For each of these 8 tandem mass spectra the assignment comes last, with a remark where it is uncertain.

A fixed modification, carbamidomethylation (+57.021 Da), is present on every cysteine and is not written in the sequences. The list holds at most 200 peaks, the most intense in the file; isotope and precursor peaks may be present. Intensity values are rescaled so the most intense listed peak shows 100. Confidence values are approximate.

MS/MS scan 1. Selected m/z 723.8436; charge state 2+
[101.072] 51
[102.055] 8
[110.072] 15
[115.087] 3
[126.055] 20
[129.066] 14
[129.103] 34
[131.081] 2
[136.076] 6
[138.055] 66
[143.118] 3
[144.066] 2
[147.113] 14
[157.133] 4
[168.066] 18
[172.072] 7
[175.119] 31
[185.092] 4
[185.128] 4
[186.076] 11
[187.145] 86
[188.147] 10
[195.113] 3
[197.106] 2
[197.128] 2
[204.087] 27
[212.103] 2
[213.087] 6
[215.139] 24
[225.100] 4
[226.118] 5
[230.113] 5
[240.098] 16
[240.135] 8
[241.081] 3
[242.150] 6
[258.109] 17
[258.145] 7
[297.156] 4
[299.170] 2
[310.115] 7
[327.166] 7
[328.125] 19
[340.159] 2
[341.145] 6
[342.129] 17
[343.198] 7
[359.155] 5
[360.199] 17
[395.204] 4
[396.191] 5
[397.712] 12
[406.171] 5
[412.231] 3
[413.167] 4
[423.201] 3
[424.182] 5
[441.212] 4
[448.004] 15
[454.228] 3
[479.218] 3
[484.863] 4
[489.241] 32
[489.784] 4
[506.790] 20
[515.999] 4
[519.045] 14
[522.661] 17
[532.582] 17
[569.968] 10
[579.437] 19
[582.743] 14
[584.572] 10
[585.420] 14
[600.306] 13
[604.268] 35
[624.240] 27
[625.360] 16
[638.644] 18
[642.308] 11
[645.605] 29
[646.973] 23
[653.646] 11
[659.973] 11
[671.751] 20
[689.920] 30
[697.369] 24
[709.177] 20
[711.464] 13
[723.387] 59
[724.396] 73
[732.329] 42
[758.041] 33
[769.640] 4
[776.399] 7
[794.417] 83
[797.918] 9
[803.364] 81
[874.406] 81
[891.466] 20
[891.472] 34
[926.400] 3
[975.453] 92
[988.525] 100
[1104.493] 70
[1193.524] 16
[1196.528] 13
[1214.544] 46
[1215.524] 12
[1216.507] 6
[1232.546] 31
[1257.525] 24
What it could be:
#1 TLQETAAQDEGQR [0.99]
Matched peaks: {"101.072": "imm(Q)", "102.055": "imm(E)", "175.119": "y1", "187.145": "a2", "188.147": "a2 isotope", "197.128": "b2-H2O", "215.139": "b2", "341.145": "internal QET-H2O", "343.198": "b3", "359.155": "internal QET", "360.199": "y3", "454.228": "b4-H2O", "489.241": "y4", "604.268": "y5", "732.329": "y6", "803.364": "y7", "874.406": "y8", "975.453": "y9", "1104.493": "y10", "1214.544": "y11-H2O", "1215.524": "y11-NH3", "1232.546": "y11"}

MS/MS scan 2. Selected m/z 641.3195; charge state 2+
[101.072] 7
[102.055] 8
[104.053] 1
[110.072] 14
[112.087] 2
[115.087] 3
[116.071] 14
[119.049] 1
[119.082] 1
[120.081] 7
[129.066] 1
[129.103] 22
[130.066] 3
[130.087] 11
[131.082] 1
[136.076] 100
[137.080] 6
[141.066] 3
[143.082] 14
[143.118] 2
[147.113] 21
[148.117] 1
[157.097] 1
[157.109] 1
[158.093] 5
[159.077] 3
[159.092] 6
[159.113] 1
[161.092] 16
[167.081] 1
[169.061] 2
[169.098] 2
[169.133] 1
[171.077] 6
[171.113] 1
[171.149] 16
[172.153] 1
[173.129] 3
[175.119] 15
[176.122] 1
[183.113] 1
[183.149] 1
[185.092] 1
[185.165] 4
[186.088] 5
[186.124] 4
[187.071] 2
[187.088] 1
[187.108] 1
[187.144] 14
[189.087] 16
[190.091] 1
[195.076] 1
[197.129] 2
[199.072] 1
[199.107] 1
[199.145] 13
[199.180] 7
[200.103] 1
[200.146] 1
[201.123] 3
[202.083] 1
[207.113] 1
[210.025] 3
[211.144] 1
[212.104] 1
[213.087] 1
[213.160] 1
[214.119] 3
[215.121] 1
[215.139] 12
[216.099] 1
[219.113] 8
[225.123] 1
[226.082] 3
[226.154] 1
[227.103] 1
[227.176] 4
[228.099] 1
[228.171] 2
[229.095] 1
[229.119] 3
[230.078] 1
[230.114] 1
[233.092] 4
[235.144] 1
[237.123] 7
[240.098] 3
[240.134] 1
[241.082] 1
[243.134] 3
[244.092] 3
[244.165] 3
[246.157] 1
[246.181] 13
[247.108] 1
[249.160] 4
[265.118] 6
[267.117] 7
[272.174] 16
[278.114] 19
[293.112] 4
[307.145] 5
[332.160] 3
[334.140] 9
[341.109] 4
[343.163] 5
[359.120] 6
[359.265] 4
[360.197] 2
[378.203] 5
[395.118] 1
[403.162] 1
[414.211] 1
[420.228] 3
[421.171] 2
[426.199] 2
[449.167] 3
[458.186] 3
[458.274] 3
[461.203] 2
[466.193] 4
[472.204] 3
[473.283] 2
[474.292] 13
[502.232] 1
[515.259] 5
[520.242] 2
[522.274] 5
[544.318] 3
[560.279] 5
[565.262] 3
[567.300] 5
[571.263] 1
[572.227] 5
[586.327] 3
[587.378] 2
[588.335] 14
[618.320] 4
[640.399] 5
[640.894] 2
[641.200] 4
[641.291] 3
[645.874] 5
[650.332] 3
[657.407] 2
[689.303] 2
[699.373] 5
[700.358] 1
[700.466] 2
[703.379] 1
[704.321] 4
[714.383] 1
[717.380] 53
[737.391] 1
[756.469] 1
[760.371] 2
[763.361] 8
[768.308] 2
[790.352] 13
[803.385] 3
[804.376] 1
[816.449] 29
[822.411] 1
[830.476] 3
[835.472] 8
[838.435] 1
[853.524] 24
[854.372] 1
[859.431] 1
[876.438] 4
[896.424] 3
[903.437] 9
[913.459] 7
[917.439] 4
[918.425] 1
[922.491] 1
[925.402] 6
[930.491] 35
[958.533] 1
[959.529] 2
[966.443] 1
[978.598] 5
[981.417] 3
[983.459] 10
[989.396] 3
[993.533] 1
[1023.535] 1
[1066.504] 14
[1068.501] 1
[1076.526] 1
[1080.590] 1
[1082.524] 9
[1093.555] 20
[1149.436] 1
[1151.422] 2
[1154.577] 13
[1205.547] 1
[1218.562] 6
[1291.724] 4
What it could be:
#1 STYNVENDIVK [0.99]
Matched peaks: {"102.055": "imm(E)", "129.103": "y1-H2O", "130.087": "y1-NH3", "136.076": "imm(Y)", "137.080": "imm(Y) isotope", "147.113": "y1", "148.117": "y1 isotope", "161.092": "a2", "171.077": "b2-H2O", "185.165": "internal IV-CO", "186.124": "internal NV-CO", "189.087": "b2", "190.091": "b2 isotope", "201.123": "internal VE-CO", "202.083": "internal ND-CO", "213.160": "internal IV", "214.119": "internal NV", "215.121": "internal NV isotope", "216.099": "internal EN-CO", "226.082": "internal EN-H2O", "228.171": "y2-H2O", "229.119": "internal VE", "230.078": "internal ND", "237.123": "internal TY-CO", "244.092": "internal EN", "246.181": "y2", "247.108": "internal TY-H2O", "265.118": "internal TY", "278.114": "internal YN", "334.140": "b3-H2O", "341.109": "internal END-H2O", "343.163": "internal NVE", "359.120": "internal END", "359.265": "y3", "449.167": "b4-NH3", "458.186": "internal VEND", "466.193": "b4", "472.204": "internal ENDI", "474.292": "y4", "565.262": "b5", "588.335": "y5", "699.373": "y6-H2O", "700.358": "y6-NH3", "717.380": "y6", "816.449": "y7", "913.459": "y8-NH3", "930.491": "y8", "1076.526": "y9-NH3", "1093.555": "y9"}

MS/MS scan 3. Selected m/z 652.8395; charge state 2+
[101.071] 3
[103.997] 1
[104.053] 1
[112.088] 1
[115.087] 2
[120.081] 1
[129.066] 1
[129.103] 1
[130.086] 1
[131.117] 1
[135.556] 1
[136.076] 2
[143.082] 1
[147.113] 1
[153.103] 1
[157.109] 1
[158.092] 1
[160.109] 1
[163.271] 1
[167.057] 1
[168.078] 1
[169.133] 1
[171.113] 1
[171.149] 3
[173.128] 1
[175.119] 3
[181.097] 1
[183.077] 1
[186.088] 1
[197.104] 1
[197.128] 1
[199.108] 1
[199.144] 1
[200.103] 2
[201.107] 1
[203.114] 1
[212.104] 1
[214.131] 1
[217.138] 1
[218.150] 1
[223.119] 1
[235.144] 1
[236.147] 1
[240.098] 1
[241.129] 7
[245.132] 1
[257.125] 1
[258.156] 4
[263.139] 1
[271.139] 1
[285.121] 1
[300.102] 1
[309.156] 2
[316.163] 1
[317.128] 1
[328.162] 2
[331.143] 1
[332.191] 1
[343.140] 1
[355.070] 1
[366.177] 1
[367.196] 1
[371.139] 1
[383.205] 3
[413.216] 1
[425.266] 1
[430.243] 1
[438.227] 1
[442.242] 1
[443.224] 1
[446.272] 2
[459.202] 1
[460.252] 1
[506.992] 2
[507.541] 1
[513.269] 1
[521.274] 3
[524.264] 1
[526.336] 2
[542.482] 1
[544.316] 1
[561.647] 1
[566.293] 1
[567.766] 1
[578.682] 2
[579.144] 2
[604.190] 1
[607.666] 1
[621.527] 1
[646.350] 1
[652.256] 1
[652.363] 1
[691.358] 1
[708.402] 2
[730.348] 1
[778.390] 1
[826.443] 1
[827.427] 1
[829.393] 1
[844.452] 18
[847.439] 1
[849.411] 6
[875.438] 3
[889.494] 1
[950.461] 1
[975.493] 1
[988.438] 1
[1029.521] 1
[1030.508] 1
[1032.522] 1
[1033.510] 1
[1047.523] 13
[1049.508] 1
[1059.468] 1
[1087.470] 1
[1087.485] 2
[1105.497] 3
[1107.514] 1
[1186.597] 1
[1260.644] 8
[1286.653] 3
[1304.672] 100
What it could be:
#1 TRPTASFNPTGR [0.90]
Matched peaks: {"112.088": "imm(R-NH3)", "120.081": "imm(F)", "157.109": "y1-H2O", "158.092": "y1-NH3", "175.119": "y1", "214.131": "y2-H2O", "241.129": "b2-NH3", "258.156": "b2", "316.163": "y3-NH3", "413.216": "y4-NH3", "430.243": "y4", "438.227": "b8^2+", "524.264": "y10^2+", "691.358": "y6", "778.390": "y7", "847.439": "a8", "875.438": "b8", "950.461": "y9", "1029.521": "y10-H2O", "1047.523": "y10", "1186.597": "y11-NH3", "1304.672": "p"}

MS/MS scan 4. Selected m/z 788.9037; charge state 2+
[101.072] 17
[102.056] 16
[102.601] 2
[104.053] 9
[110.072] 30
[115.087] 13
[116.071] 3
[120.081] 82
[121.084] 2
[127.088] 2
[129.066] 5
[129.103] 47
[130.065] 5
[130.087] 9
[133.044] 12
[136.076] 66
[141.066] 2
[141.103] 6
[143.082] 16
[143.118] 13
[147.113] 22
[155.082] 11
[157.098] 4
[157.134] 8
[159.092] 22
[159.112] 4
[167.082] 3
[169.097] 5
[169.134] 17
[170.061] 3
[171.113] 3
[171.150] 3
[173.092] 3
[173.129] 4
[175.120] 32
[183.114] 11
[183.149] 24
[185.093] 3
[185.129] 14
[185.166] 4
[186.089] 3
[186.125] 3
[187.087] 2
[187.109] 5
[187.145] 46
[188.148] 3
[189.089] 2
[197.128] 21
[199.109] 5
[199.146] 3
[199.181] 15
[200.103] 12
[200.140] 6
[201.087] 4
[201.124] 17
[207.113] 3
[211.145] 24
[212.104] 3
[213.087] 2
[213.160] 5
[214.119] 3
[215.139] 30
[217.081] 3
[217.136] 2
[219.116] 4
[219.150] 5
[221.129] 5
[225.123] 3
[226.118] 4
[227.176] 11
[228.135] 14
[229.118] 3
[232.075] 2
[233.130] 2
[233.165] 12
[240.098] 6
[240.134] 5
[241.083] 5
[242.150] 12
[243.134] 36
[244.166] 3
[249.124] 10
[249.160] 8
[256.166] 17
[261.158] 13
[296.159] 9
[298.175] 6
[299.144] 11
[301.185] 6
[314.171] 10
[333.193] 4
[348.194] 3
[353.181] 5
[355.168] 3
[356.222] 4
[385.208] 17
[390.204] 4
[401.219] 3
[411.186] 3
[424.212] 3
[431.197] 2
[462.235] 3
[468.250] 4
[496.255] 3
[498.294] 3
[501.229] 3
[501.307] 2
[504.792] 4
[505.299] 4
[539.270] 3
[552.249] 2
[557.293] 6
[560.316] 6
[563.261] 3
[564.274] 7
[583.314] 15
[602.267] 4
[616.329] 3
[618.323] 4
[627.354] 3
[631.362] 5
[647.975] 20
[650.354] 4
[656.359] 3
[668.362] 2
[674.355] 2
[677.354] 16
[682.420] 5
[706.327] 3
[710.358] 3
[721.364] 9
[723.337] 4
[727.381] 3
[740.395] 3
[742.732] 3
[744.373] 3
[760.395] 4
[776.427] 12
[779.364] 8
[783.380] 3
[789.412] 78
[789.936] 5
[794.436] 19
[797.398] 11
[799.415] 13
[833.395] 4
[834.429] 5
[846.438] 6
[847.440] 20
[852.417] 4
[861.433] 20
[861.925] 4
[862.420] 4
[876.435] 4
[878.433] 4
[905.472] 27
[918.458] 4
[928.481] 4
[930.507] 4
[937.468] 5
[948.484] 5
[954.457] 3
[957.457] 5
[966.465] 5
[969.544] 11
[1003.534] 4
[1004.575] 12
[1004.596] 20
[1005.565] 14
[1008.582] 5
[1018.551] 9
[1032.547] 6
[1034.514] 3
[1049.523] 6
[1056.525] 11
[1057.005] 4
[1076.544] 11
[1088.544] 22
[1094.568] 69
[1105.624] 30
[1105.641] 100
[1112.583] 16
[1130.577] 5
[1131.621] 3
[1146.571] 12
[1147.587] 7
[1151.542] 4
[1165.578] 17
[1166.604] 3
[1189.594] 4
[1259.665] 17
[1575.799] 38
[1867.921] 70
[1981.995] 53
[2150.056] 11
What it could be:
#1 GAAMDLLEVISSNTR [0.90]
Matched peaks: {"101.072": "a2", "102.056": "imm(E)", "104.053": "imm(M)", "129.066": "b2", "175.120": "y1", "200.103": "b3", "390.204": "y3", "564.274": "y5", "677.354": "y6", "760.395": "y14^2+", "776.427": "y7", "783.380": "b8-H2O", "905.472": "y8", "1018.551": "y9"}

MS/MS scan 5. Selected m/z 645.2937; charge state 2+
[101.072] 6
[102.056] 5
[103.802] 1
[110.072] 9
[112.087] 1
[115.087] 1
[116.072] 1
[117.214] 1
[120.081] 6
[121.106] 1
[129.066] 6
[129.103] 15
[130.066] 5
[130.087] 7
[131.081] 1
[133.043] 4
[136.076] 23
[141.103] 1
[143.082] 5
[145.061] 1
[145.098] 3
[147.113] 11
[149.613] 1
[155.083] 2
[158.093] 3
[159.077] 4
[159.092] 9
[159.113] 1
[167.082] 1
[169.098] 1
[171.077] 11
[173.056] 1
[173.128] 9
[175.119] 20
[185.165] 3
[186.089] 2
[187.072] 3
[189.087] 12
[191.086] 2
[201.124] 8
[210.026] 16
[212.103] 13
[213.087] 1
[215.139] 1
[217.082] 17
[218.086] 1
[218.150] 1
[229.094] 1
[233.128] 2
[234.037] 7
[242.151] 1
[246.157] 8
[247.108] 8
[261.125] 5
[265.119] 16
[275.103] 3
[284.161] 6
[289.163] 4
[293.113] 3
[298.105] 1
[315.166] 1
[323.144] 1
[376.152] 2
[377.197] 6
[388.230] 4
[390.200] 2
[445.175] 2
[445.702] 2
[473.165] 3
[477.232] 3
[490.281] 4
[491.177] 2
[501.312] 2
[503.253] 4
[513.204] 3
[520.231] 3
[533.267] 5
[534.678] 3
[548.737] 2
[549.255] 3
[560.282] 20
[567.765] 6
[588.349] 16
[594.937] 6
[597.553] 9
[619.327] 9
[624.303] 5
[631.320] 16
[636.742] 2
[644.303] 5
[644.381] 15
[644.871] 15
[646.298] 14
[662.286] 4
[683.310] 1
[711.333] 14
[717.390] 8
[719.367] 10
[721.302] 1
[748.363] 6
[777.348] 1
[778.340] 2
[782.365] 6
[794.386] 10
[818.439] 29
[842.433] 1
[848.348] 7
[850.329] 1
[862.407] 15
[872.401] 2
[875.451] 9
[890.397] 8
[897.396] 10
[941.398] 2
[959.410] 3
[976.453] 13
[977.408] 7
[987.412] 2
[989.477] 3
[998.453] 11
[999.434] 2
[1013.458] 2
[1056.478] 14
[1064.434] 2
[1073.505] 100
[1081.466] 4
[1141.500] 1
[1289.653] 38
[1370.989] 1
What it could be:
#1 TDPNNEELMAR [0.99]
Matched peaks: {"102.056": "imm(E)", "112.087": "imm(R-NH3)", "158.093": "y1-NH3", "175.119": "y1", "189.087": "a2", "217.082": "b2", "218.086": "b2 isotope", "246.157": "y2", "377.197": "y3", "490.281": "y4", "619.327": "y5", "748.363": "y6", "862.407": "y7", "976.453": "y8", "1056.478": "y9-NH3", "1073.505": "y9"}

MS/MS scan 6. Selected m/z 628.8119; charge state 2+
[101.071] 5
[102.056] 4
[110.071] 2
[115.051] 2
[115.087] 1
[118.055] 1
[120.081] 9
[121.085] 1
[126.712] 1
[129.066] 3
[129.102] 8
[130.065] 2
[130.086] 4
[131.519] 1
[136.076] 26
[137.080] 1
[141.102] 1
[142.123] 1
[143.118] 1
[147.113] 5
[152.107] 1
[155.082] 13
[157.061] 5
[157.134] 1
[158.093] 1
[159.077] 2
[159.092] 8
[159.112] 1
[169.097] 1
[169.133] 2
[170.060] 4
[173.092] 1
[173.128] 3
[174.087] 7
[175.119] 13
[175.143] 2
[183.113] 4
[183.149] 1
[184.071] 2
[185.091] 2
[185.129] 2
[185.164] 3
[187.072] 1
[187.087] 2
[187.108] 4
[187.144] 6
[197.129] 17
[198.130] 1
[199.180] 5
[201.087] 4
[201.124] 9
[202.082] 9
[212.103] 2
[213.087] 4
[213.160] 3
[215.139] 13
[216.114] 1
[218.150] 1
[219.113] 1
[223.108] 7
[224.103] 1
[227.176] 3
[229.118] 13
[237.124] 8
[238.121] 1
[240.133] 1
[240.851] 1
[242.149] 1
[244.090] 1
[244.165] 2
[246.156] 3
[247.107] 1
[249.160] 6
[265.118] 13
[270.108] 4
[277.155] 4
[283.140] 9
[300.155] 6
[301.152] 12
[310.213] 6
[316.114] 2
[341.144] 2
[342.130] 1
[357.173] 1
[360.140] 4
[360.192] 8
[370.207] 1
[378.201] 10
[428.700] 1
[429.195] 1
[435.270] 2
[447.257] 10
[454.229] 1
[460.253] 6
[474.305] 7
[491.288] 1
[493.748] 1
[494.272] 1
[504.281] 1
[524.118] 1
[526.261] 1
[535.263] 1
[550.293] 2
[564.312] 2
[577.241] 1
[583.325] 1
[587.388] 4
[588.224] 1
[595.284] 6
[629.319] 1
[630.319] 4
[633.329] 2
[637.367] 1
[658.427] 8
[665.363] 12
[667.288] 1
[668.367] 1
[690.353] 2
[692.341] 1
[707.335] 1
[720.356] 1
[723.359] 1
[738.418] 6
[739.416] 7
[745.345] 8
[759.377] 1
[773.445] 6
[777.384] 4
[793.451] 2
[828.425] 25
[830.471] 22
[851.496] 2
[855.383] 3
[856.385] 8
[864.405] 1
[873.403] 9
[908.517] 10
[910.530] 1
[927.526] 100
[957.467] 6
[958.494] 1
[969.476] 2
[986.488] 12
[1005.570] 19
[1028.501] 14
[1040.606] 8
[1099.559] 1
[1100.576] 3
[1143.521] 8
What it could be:
#1 LDAEYTEIFR [0.99]
Matched peaks: {"102.056": "imm(E)", "120.081": "imm(F)", "121.085": "imm(F) isotope", "136.076": "imm(Y)", "137.080": "imm(Y) isotope", "158.093": "y1-NH3", "175.119": "y1", "201.124": "a2", "229.118": "b2", "300.155": "b3", "316.114": "internal DAE", "429.195": "b4", "435.270": "y3", "564.312": "y4", "665.363": "y5", "828.425": "y6", "957.467": "y7", "1028.501": "y8", "1143.521": "y9"}

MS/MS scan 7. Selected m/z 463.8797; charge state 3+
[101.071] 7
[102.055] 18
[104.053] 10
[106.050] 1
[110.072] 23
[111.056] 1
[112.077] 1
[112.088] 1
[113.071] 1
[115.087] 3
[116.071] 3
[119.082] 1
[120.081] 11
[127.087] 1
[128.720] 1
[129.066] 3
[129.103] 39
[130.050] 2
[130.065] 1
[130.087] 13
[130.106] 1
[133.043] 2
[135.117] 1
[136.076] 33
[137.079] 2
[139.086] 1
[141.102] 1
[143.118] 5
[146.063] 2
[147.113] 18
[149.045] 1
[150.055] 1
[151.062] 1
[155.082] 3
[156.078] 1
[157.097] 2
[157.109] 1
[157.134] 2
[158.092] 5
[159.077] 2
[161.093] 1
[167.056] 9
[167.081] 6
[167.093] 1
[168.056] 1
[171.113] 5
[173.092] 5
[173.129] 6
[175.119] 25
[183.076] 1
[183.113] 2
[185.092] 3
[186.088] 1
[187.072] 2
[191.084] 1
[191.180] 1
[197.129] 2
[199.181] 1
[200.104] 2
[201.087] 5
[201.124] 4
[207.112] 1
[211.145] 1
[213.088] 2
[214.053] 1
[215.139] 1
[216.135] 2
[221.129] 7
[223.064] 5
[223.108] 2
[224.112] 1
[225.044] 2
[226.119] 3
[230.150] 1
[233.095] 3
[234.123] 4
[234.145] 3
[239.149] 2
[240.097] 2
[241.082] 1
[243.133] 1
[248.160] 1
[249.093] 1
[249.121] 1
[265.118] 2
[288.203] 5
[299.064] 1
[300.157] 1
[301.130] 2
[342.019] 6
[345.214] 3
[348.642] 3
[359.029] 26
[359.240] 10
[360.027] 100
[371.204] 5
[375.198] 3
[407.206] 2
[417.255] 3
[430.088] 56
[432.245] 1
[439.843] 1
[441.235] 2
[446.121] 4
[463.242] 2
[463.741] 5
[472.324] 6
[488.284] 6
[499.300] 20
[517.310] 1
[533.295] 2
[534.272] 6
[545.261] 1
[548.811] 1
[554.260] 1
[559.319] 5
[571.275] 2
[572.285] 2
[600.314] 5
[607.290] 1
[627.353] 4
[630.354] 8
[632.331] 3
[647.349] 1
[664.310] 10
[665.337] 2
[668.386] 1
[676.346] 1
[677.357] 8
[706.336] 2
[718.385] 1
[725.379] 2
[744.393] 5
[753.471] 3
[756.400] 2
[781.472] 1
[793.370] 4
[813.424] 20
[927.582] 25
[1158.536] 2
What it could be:
#1 TM[+15.9949]MEHNAALAER [0.60]
#2 TMM[+15.9949]EHNAALAER [0.25]
Matched peaks (best match): {"102.055": "imm(E)", "104.053": "imm(M)", "110.072": "imm(H)", "112.088": "imm(R-NH3)", "157.109": "y1-H2O", "158.092": "y1-NH3", "175.119": "y1", "185.092": "b2-CH4SO", "249.093": "b2", "375.198": "y3", "441.235": "y8^2+", "488.284": "y4", "559.319": "y5", "571.275": "y10^2+", "630.354": "y6", "744.393": "y7"}

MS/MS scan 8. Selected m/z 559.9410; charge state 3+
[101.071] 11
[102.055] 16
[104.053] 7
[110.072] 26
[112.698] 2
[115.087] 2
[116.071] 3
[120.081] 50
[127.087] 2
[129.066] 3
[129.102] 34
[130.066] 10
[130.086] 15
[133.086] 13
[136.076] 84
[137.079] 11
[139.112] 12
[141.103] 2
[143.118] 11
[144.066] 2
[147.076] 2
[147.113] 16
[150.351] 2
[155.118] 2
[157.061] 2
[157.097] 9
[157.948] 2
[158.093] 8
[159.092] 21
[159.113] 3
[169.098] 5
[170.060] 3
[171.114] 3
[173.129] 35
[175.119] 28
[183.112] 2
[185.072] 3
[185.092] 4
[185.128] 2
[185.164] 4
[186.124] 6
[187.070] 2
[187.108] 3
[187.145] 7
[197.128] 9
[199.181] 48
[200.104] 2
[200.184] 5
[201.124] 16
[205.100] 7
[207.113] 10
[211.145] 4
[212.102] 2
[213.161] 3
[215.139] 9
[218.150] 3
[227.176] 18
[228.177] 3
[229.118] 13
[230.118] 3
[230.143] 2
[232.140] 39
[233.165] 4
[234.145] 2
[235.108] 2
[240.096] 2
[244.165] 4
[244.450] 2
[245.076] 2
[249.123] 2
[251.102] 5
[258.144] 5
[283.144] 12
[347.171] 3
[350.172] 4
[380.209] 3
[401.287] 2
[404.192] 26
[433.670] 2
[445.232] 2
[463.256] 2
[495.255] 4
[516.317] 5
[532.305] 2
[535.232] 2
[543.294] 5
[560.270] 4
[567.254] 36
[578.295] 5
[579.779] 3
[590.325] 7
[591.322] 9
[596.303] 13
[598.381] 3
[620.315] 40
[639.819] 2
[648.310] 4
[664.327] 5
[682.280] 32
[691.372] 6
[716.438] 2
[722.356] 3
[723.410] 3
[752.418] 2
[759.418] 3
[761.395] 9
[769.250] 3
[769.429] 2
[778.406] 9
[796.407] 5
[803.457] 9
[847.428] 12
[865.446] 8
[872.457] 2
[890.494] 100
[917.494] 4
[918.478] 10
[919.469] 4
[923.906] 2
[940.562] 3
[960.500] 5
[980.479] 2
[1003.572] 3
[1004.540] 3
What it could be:
#1 [+42.0106]-TTLHTISSLDYGDGR [0.99]
Matched peaks: {"110.072": "imm(H)", "116.071": "a1", "136.076": "imm(Y)", "137.079": "imm(Y) isotope", "144.066": "b1", "158.093": "y1-NH3", "175.119": "y1", "232.140": "y2", "347.171": "y3", "404.192": "y4", "495.255": "b4", "567.254": "y5", "578.295": "b5-H2O", "596.303": "b5", "682.280": "y6", "691.372": "b6-H2O", "778.406": "b7-H2O", "796.407": "b7", "865.446": "b8-H2O"}

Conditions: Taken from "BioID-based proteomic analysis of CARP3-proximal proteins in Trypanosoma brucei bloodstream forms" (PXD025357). organism=Trypanosoma brucei. Proteins were digested with trypsin. Spectrometer: Q Exactive. Fragment m/z values are singly charged equivalents where a charge could be assigned, and as recorded otherwise.